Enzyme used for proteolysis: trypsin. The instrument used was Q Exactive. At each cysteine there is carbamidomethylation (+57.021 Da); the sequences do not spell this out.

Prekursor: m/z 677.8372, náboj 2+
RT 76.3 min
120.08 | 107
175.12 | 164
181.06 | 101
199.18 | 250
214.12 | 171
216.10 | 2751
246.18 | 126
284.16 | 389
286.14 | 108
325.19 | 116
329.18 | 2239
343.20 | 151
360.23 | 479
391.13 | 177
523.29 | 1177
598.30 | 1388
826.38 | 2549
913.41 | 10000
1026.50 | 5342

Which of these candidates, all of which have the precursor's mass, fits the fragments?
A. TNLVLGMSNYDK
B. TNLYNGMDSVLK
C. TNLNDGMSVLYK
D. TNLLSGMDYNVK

Answer D: TNLLSGMDYNVK.

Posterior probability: 0.99
Peak assignments:
214.12	internal NV
216.10	b2
246.18	y2
329.18	b3
343.20	y3-NH3
360.23	y3
391.13	internal SGMD
523.29	y4
826.38	y7
913.41	y8
1026.50	y9